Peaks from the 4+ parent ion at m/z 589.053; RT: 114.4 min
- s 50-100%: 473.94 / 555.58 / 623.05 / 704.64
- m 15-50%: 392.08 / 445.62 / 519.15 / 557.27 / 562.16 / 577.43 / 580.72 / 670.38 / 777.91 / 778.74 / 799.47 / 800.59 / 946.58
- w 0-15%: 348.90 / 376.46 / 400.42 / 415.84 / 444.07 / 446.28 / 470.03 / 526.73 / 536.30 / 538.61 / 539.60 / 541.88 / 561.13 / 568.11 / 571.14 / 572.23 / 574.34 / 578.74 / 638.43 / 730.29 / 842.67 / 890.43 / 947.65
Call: [TMT6plex]-DVLIEFYAPWC[Carbamidomethyl]GHC[Carbamidomethyl]K[TMT6plex] - 0.99
Mods: a TMT 6/10/11-plex tag on the N-terminus, carbamidomethylation on C11, carbamidomethylation on C14 and a TMT 6/10/11-plex tag on K15; Chemical formula: C103[13C]8H163N23[15N]2O27S2; Calculated monoisotopic mass: 2352.1801 Da; Precursor neutral mass: 2352.183 Da
Annotated peaks:
536.30 y2
730.29 y4
890.43 y5
623.05 y8^2
415.84 y8^3
704.64 y9^2
777.91 y10^2
842.67 y11^2
444.07 b2
557.27 b3
799.47 b5
946.58 b6
473.94 b6^2
555.58 b7^2
670.38 b4 or y14^3
800.59 b5 isotope
947.65 b6 isotope

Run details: Species: Homo sapiens. Conditions of this sample: material: cells; health: high grade serous ovarian cancer; extract: acetyl-lysine peptide enrichment (acetylome); multiplexed conditions: cell line pairs (platinum-sensitive and resistant), carboplatin 8 h, 24 h or vehicle, plus bridge channel. The protease used was trypsin. Peptides were fragmented with CID and the spectra were recorded on Orbitrap Fusion. The fragment scans are low resolution (about ±0.5 m/z).